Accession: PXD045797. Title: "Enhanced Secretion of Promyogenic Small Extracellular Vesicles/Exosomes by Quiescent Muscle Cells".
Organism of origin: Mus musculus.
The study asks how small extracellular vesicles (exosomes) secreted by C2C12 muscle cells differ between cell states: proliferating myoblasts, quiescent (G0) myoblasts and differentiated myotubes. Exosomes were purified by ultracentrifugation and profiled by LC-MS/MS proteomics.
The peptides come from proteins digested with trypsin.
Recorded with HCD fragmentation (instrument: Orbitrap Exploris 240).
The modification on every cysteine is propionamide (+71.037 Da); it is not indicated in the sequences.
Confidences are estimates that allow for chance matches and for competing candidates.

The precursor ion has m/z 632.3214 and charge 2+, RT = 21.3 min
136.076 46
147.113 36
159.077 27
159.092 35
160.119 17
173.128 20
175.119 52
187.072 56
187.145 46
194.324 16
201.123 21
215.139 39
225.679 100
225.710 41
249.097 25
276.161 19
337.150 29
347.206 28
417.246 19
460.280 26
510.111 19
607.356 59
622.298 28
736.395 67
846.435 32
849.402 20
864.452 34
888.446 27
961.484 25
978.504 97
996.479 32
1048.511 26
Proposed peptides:
1. DAVNQEFLATR - almost certain, 99%
Modified residues: none; Molecular formula: C54H86N16O19; Calculated monoisotopic mass: 1262.6255 Da; Mass error: +2.2 ppm; Cleavages seen: 8 of 10; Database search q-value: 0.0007; From protein: Desmin (Des, P31001); Position in protein: 94-104; Organism: Mus musculus; Measured neutral mass: 1262.628 Da; Order not shown by the fragments: D1-A2, A9-T10
Peak annotations: 159.08 -> a2 | 175.12 -> y1 | 187.07 -> b2 | 347.21 -> y3 | 460.28 -> y4 | 607.36 -> y5 | 736.40 -> y6 | 846.44 -> y7-H2O | 864.45 -> y7 | 961.48 -> y8-NH3 | 978.50 -> y8